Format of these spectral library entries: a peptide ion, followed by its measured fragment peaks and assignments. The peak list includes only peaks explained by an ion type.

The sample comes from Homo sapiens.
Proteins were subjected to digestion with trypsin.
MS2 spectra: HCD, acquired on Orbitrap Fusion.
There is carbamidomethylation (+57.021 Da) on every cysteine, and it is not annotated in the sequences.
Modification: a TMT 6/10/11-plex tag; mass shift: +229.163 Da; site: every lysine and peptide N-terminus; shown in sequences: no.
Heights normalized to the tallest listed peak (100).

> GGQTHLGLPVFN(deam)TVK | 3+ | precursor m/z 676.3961
1. mz[110.071]=30 (imm H)
2. mz[120.081]=12 (imm F)
3. mz[169.134]=19 (internal PV-CO)
4. mz[197.128]=14 (internal PV)
5. mz[230.170]=32 (cleaved tag)
6. mz[344.197]=4 (internal PVF)
7. mz[346.687]=7 (b5-H2O^2+)
8. mz[355.693]=58 (b5^2+)
9. mz[376.276]=44 (y1)
10. mz[412.235]=24 (b6^2+)
11. mz[431.740]=3 (b7-H2O^2+)
12. mz[440.745]=100 (b7^2+)
13. mz[459.224]=5 (internal PVFN(deam))
14. mz[472.272]=7 (b3)
15. mz[475.344]=17 (y2)
16. mz[497.288]=34 (b8^2+)
17. mz[517.808]=9 (y7^2+)
18. mz[545.327]=8 (a4)
19. mz[545.815]=4 (b9^2+)
20. mz[546.315]=5 (b9^2+ iso1)
21. mz[555.309]=5 (b4-H2O)
22. mz[573.320]=28 (b4)
23. mz[576.393]=35 (y3)
24. mz[595.349]=5 (b10^2+)
25. mz[682.383]=6 (a5)
26. mz[691.420]=27 (y4)
27. mz[692.367]=3 (b5-H2O)
28. mz[710.379]=23 (b5)
29. mz[726.397]=3 (b12^2+)
30. mz[726.897]=4 (b12^2+ iso1)
31. mz[795.466]=4 (a6)
32. mz[823.465]=7 (b6)
33. mz[838.489]=54 (y5)
34. mz[880.485]=21 (b7)
35. mz[937.557]=16 (y6)
36. mz[965.574]=12 (a8)
37. mz[993.568]=25 (b8)
38. mz[1016.600]=3 (y7-H2O)
39. mz[1034.610]=73 (y7)
40. mz[1147.691]=4 (y8)
41. mz[1204.714]=11 (y9)
Est. probability: 99%